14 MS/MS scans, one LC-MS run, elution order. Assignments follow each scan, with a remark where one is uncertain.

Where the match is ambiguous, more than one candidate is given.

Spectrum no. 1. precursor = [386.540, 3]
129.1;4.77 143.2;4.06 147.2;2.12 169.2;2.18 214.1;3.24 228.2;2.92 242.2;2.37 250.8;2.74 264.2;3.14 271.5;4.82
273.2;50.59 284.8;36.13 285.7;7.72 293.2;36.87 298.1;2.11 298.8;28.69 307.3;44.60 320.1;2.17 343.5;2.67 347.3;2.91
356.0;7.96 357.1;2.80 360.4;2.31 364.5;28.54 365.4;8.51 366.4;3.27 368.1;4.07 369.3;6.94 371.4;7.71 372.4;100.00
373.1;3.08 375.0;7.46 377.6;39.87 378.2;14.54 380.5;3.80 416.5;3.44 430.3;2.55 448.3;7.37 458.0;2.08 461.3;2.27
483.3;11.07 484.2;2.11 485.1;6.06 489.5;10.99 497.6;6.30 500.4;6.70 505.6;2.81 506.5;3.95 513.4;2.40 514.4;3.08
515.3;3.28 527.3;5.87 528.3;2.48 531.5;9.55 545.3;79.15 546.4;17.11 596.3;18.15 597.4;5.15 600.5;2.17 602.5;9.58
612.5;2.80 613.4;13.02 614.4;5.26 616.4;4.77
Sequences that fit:
1. [Carbamyl]-HRYLPATEK - 0.85
Modifications: carbamylation on the N-terminus
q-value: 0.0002
Peaks accounted for: y1+ 147.2 | y5++ 273.2 | b4++ 307.3 | y4+ 448.3 | b3-NH3+ 483.3 | b3-NH3+ iso1 484.2 | y8++ 489.5 | b3+ 500.4 | y5+ 545.3 | y5+ iso1 546.4 | b4-NH3+ 596.3 | b4-NH3+ iso1 597.4 | b4+ 613.4 | b4+ iso1 614.4

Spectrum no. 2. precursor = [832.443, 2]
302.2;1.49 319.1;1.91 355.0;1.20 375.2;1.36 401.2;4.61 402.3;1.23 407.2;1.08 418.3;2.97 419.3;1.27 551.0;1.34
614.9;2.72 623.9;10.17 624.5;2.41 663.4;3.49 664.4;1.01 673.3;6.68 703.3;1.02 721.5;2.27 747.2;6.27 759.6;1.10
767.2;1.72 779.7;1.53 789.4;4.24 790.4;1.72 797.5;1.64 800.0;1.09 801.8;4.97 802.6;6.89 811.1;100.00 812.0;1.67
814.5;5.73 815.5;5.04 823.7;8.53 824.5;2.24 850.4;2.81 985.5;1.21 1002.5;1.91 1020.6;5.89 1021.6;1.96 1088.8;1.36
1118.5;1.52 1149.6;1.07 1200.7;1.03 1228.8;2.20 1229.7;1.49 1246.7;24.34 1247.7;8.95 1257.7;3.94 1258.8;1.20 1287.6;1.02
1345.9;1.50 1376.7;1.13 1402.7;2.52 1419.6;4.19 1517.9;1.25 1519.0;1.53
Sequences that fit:
1. [Carbamyl]-KFVPEGIEGRTPYK - 0.85
Modifications: carbamylation on the N-terminus
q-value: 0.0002
Peaks accounted for: b3-NH3+ 401.2 | b3-NH3+ iso1 402.3 | y3+ 407.2 | b3+ 418.3 | y11-H2O++ 614.9 | y11++ 623.9 | y6+ 721.5 | y13++ 747.2 | b7+ 814.5 | parent-H2O++ 823.7 | y7+ 850.4 | y9+ 1020.6 | y9+ iso1 1021.6 | y11-H2O+ 1228.8 | y11+ 1246.7 | y11+ iso1 1247.7 | b11+ 1257.7 | b11+ iso1 1258.8

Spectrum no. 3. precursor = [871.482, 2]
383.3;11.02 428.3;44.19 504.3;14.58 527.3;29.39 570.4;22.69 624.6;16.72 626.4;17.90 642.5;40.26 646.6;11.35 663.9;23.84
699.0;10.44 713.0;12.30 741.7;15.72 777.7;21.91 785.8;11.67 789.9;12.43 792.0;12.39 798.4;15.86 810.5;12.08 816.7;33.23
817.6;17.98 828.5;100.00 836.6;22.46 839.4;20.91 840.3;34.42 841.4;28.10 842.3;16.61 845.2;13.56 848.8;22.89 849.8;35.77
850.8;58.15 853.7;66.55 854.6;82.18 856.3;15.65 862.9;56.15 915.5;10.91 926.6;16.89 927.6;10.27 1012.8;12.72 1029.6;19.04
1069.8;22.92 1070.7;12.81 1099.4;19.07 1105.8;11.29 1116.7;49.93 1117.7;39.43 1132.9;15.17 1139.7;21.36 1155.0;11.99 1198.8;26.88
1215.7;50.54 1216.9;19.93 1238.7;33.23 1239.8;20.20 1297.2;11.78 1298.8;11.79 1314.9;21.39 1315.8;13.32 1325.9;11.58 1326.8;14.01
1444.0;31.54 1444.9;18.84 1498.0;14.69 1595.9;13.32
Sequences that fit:
1. [Carbamidomethyl]-IQEVVSNVGRVSGNVK - 0.70
Peaks accounted for: b3+ 428.3 | y5+ 504.3 | b4+ 527.3 | b5+ 626.4 | y8-H2O+ or b15++ 798.4 | b7-NH3+ 810.5 | y8+ 816.7 | y8+ iso1 817.6 | parent-H2O++ 862.9 | y9+ 915.5 | b8+ 926.6 | b8+ iso1 927.6 | y10+ 1029.6 | y11+ 1116.7 | y11+ iso1 1117.7 | b10+ 1139.7 | y12-NH3+ 1198.8 | y12+ 1215.7 | y12+ iso1 1216.9 | b11+ 1238.7 | b11+ iso1 1239.8 | y13+ 1314.9 | y13+ iso1 1315.8 | b12+ 1325.9 | y14+ 1444.0 | y14+ iso1 1444.9 | b15+ 1595.9

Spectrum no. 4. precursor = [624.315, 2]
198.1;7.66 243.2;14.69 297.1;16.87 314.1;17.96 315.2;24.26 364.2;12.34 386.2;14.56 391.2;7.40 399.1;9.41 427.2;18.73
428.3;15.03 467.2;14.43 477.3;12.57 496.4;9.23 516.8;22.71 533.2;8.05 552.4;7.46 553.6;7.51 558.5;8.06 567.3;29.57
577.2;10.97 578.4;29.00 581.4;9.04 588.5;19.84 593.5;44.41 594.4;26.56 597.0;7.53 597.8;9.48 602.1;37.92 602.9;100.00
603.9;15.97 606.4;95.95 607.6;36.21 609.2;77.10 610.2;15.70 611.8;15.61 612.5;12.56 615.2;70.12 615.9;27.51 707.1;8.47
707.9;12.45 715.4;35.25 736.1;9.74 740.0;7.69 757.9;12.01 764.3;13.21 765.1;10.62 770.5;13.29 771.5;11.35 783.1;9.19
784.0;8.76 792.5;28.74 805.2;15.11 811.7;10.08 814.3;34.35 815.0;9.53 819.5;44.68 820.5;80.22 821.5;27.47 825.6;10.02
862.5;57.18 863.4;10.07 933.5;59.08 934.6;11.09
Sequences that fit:
1. [Carbamyl]-ATVAFHTLGC[Carbamidomethyl]K - 0.75
Peaks accounted for: b2-H2O+ 198.1 | b3-H2O+ 297.1 | b3+ 315.2 | y3+ 364.2 | b4+ 386.2 | y4+ 477.3 | y9++ 516.8 | y5+ 578.4 | parent-H2O++ 615.2 | y6+ 715.4 | y7+ 862.5 | y7+ iso1 863.4 | y8+ 933.5 | y8+ iso1 934.6

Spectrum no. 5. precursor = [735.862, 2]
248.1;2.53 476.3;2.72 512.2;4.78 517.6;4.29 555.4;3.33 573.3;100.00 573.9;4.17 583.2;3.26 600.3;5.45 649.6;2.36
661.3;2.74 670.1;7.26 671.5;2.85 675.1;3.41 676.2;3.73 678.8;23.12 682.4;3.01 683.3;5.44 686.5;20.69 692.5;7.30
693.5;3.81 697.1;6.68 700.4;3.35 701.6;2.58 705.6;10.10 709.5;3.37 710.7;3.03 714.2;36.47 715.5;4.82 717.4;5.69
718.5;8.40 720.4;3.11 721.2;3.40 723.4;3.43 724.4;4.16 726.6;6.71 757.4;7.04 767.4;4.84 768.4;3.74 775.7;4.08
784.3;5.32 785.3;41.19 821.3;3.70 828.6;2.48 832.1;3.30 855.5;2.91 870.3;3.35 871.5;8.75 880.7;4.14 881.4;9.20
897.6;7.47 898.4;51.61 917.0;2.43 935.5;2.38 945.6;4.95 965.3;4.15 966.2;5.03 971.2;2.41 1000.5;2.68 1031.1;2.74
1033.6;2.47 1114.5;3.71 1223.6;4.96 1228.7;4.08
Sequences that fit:
1. [Carbamyl]-AQNNENALPDITK - 0.90
Modifications: carbamylation on the N-terminus
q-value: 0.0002
Peaks accounted for: y2+ 248.1 | y4+ 476.3 | y5-H2O+ 555.4 | y5+ 573.3 | b5-NH3+ 583.2 | b5+ 600.3 | y12++ 678.8 | y6+ 686.5 | b6+ 714.2 | y7+ 757.4 | b7-H2O+ 767.4 | b7+ 785.3 | y8+ 871.5 | b8-NH3+ 881.4 | b8+ 898.4 | y9+ 1000.5 | y10+ 1114.5 | b11+ 1223.6 | y11+ 1228.7

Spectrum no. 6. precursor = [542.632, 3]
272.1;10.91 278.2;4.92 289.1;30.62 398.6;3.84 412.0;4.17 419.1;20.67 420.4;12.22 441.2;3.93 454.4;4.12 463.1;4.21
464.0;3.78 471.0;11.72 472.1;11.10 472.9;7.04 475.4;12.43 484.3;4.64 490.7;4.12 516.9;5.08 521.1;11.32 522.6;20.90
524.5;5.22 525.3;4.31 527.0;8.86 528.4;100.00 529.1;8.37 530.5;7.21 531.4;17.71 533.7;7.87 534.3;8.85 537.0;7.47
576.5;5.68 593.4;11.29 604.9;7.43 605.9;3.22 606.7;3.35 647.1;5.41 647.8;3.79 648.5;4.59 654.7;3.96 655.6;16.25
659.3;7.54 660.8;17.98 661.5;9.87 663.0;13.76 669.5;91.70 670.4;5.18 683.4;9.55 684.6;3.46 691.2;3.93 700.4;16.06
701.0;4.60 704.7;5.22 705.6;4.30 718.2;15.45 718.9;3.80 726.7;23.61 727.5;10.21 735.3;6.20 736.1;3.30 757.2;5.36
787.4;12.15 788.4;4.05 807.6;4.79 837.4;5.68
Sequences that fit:
1. [Carbamyl]-LQRIERQLAGENR - 0.85
Modifications: carbamylation on the N-terminus
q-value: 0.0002
Peaks accounted for: y2-NH3+ 272.1 | y2+ 289.1 | b6++ 420.4 | b3+ 441.2 | y4+ or b7-H2O++ 475.4 | y10++ 593.4 | y6+ 659.3 | b11++ 669.5 | b5+ 683.4 | b5+ iso1 684.6 | b12++ or y12-H2O++ 726.7 | y7+ 787.4 | y7+ iso1 788.4

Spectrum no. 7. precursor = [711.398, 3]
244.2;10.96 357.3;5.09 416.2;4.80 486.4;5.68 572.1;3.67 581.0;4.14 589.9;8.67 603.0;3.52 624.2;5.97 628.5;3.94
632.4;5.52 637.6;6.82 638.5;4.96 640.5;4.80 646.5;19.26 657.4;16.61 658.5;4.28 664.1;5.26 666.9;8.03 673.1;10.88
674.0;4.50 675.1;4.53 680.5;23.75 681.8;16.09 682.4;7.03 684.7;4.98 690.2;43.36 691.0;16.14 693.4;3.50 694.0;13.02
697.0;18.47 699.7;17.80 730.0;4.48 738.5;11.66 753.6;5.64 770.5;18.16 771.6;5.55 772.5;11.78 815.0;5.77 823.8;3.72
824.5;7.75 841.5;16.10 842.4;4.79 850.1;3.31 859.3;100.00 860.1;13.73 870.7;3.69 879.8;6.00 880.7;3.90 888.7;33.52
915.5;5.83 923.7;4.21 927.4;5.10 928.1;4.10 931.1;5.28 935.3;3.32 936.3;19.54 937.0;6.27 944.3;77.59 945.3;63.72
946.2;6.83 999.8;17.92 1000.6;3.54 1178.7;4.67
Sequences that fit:
1. YSERVLNSTGALALK[Carbamyl]EIPK - 0.40
Peaks accounted for: y2+ 244.2 | y3+ 357.3 | y4+ 486.4 | b11++ 589.9 | b12++ 646.5 | y5+ 657.4 | y5+ iso1 658.5 | b13-H2O++ 673.1 | b14++ 738.5 | y6+ 770.5 | y6+ iso1 771.6 | y7+ 841.5 | y7+ iso1 842.4 | b16++ 888.7 | b11+ 1178.7

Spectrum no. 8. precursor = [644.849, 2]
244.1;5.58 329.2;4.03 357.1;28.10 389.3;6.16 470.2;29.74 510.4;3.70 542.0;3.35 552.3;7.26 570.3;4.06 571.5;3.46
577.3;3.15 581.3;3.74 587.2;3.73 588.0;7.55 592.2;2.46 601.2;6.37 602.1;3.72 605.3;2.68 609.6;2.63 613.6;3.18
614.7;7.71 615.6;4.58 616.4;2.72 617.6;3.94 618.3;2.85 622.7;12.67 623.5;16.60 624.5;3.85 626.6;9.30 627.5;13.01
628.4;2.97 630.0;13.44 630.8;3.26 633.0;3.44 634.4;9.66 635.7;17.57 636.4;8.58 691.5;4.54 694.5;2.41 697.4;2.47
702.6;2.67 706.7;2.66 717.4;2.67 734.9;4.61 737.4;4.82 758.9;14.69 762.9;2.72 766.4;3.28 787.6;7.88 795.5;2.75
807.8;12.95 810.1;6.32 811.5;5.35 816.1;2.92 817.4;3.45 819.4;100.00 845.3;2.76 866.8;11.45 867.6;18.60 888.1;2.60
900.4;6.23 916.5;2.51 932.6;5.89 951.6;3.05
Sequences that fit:
1. [Carbamyl]-AELLPVAYNQK - 0.90
Modifications: carbamylation on the N-terminus
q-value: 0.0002
Peaks accounted for: b2+ 244.1 | a3+ 329.2 | b3+ 357.1 | y3+ 389.3 | b4+ 470.2 | y4+ 552.3 | y5+ 623.5 | y5+ iso1 624.5 | parent-H2O++ 635.7 | b7+ 737.4 | y7+ 819.4 | b8+ 900.4 | y8+ 932.6

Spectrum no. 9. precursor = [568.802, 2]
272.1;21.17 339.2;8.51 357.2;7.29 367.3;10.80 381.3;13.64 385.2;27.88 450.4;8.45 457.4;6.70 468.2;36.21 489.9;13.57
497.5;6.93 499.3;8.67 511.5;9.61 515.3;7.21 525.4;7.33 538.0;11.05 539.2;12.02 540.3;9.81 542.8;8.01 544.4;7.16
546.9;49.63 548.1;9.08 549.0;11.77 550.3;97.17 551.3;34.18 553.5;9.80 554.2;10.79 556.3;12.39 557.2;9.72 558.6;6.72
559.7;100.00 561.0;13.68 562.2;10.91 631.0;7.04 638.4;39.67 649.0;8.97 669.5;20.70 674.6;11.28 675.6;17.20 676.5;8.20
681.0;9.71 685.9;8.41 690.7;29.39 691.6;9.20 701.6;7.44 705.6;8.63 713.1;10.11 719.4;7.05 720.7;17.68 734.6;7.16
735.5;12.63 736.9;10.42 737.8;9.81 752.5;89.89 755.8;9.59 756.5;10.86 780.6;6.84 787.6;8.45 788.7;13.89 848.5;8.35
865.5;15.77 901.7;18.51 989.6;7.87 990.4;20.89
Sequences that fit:
1. [Carbamyl]-DLLNGLSYAK - 0.85
Modifications: carbamylation on the N-terminus
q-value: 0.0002
Peaks accounted for: b2+ 272.1 | a3+ 357.2 | b3-H2O+ 367.3 | y3+ 381.3 | b3+ 385.2 | y4+ 468.2 | y9++ 489.9 | b4+ 499.3 | b5+ 556.3 | parent-H2O++ 559.7 | y6+ 638.4 | b6+ 669.5 | y7-H2O+ 734.6 | y7+ 752.5 | b7+ 756.5 | y8-NH3+ 848.5 | y8+ 865.5 | b9+ 990.4

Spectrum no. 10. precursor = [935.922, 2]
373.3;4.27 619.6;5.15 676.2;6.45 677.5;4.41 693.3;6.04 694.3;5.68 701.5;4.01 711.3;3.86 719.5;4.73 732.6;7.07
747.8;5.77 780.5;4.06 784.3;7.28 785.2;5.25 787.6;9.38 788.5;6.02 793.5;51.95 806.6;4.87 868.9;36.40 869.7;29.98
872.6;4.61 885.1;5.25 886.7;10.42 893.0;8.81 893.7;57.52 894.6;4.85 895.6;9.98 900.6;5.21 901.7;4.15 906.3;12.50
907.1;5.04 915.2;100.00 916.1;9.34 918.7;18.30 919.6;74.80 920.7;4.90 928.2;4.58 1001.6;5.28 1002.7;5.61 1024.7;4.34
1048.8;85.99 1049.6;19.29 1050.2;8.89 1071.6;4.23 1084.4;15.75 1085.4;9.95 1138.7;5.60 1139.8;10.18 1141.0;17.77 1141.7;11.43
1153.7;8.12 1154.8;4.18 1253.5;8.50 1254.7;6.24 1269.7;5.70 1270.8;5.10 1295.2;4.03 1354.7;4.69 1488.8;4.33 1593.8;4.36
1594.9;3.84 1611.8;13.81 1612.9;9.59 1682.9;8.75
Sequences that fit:
1. [Carbamyl]-GWPSMMHTIWNNPEK - 0.30
Peaks accounted for: y3+ 373.3 | y6+ 787.6 | y6+ iso1 788.5 | y7+ 900.6 | y8+ 1001.6 | b9+ 1084.4 | b9+ iso1 1085.4 | y9+ 1138.7 | y10+ 1269.7 | y10+ iso1 1270.8

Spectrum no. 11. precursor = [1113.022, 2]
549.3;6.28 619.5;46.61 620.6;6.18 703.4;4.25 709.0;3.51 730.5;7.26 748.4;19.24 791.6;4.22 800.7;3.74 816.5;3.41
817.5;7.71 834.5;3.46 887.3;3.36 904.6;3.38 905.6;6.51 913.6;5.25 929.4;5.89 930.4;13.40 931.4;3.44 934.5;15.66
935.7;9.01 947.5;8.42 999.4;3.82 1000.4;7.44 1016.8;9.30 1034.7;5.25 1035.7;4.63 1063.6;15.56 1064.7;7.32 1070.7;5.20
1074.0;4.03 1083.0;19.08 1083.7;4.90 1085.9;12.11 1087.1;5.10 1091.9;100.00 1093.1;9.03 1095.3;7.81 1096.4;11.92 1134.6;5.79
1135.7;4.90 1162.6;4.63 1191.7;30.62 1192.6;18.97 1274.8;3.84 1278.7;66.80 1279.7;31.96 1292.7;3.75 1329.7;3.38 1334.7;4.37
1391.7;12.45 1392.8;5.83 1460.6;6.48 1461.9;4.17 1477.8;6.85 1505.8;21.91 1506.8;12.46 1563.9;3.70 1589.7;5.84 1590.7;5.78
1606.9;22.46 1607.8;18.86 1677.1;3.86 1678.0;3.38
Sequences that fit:
1. NAMTMK[Carbamyl]NISGAEWEPDFLK - 0.90
Modifications: carbamylation on K6
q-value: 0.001
Peaks accounted for: b5+ 549.3 | y5+ 619.5 | y5+ iso1 620.6 | b6-NH3+ 703.4 | y6+ 748.4 | b7-H2O+ 816.5 | b7-NH3+ 817.5 | b7+ 834.5 | y15++ 904.6 | b8-NH3+ 930.4 | b8-NH3+ iso1 931.4 | y7+ 934.5 | y7+ iso1 935.7 | b8+ 947.5 | b9+ 1034.7 | y8+ 1063.6 | y8+ iso1 1064.7 | b11+ 1162.6 | y10+ 1191.7 | y10+ iso1 1192.6 | b12-NH3+ 1274.8 | y11+ 1278.7 | y11+ iso1 1279.7 | y12+ 1391.7 | y12+ iso1 1392.8 | b13+ 1477.8 | y13+ 1505.8 | y13+ iso1 1506.8 | b14-NH3+ 1589.7 | b14-NH3+ iso1 1590.7 | b14+ 1606.9 | b14+ iso1 1607.8

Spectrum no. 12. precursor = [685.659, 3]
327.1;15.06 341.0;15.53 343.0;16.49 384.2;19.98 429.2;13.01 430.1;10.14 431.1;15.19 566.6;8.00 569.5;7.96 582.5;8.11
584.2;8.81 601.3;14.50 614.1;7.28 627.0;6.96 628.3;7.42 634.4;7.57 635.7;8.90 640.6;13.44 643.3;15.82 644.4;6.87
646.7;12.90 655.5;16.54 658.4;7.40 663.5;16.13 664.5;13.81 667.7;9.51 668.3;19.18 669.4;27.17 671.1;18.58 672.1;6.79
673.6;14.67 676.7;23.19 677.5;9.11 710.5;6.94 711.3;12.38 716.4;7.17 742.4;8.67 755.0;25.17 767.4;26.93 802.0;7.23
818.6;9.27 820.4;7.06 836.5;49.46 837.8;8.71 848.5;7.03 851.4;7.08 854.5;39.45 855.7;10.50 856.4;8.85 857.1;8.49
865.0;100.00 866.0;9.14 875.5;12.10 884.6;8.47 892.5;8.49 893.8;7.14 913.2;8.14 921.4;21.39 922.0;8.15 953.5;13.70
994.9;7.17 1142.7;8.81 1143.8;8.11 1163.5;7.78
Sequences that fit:
1. [Carbamyl]-GILGYSEEPLVSGDYNGNK - 0.80
Peaks accounted for: b3+ 327.1 | b4+ 384.2 | y11++ 582.5 | b11++ 601.3 | b6+ 634.4 | y12++ 646.7 | b13++ 673.6 | y6+ 710.5 | y13++ 711.3 | y14++ 755.0 | y7+ 767.4 | y15++ 836.5 | y8+ 854.5 | y8+ iso1 855.7 | y16++ 865.0 | b8+ 892.5 | y17++ 921.4 | y9+ 953.5 | y11+ 1163.5

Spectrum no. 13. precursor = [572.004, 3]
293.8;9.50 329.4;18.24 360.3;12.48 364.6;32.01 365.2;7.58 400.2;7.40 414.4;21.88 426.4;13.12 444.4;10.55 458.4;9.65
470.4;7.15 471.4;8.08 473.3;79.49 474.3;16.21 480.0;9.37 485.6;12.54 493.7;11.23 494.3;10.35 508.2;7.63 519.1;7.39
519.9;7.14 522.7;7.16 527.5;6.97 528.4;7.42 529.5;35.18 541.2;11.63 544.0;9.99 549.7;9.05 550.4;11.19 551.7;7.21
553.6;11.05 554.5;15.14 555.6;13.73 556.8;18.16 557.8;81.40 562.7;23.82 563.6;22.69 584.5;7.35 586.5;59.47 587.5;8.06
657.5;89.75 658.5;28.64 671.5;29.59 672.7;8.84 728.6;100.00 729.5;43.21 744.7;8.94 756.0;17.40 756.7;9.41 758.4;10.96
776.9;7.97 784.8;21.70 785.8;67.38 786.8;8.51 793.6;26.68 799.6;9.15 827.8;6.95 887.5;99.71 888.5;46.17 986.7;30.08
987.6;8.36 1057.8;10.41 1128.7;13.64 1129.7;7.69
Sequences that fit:
1. [Carbamyl]-TLGRLSSEVAAILRGK - 0.85
Modifications: carbamylation on the N-terminus
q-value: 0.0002
Peaks accounted for: y5++ 293.8 | y6++ 329.4 | y3+ 360.3 | y8++ 414.4 | b8++ 444.4 | b4+ 471.4 | y4+ 473.3 | y4+ iso1 474.3 | b9++ 493.7 | b10++ 529.5 | b5+ 584.5 | y5+ 586.5 | y5+ iso1 587.5 | y6+ 657.5 | y6+ iso1 658.5 | b6+ 671.5 | b6+ iso1 672.7 | y7+ 728.6 | y7+ iso1 729.5 | b14++ 756.0 | b7+ 758.4 | b15++ 784.8 | y15++ 785.8 | y8+ 827.8 | b8+ 887.5 | b8+ iso1 888.5 | b9+ 986.7 | b9+ iso1 987.6 | b10+ 1057.8 | b11+ 1128.7 | b11+ iso1 1129.7

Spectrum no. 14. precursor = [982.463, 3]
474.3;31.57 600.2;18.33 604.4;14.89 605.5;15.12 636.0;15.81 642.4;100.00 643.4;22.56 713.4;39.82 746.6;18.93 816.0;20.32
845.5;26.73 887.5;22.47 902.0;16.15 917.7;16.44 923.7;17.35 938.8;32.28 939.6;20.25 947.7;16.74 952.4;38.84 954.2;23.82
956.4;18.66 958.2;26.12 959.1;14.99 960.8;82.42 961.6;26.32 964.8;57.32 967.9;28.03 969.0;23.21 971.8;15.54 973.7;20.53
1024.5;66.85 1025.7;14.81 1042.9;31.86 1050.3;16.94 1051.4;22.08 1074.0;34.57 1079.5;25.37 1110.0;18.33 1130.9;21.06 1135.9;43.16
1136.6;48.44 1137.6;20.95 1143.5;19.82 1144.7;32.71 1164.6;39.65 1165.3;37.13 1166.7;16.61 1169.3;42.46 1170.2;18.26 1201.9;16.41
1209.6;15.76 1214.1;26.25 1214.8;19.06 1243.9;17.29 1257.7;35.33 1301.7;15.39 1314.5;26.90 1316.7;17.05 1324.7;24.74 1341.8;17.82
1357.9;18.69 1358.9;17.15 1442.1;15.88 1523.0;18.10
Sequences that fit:
1. [Carbamyl]-DSGDTVQVGEIIGTISEGAGESSAPAPTEK - 0.85
Modifications: carbamylation on the N-terminus
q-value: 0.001
Peaks accounted for: y4+ 474.3 | b6-H2O+ 600.2 | y6+ 642.4 | y6+ iso1 643.4 | y7+ 713.4 | b8+ 845.5 | y9+ 887.5 | y20++ 958.2 | y22++ 1051.4 | b22++ 1074.0 | y12+ 1144.7 | y24++ 1164.6 | y25++ 1214.1 | b12+ 1257.7

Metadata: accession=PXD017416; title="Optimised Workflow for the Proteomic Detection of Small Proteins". Organism: Bacillus subtilis subsp. subtilis str. 168. Sample details: strain: 168 trp+; material: cells; extract: Lys-C digest; method: LTQ Orbitrap Elite, CID. The peptide ions were fragmented by CID. Low-resolution MS/MS; allow 0.5 m/z on fragment masses.